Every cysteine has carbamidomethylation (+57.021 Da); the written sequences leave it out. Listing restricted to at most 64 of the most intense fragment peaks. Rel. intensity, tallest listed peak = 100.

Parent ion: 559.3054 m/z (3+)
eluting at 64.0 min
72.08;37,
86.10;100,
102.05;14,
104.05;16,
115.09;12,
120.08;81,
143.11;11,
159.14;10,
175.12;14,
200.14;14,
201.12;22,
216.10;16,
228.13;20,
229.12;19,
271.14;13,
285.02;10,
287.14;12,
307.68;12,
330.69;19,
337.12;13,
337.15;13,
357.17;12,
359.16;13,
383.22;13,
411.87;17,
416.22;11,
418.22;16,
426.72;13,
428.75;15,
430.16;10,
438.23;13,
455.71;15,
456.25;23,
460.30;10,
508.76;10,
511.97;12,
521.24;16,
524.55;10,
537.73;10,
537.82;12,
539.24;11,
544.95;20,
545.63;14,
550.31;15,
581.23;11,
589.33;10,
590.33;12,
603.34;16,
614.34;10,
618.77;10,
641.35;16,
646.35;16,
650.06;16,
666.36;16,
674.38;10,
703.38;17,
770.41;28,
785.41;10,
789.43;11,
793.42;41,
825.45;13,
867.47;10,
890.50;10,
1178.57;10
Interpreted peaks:
m/z 589.33: y5
m/z 646.35: y6 +G
m/z 793.42: y7 +F
m/z 228.13: b2 +VQ
m/z 357.17: b3 +E
m/z 456.25: b4 +V
m/z 770.41: b7 +VSQ
m/z 438.23: b4-H2O
m/z 200.14: a2
m/z 72.08: immonium V
m/z 86.10: immonium L/I
m/z 120.08: immonium F
Candidate peptides:
1. VQEVVSQIFGKSPSK[Carbamyl] (0.50)
2. VQEVVSQIFGK[Carbamyl]SPSK (0.40)
The peaks do not settle the modification site.
Measured neutral mass: 1674.894 Da

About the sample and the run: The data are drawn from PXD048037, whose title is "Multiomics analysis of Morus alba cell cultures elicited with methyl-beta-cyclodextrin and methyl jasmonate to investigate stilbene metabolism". Source species: Morus alba. Enzymatic digestion was performed using trypsin. The fragmentation method was CID, and the measurements were made on 6550 iFunnel Q-TOF LC/MS.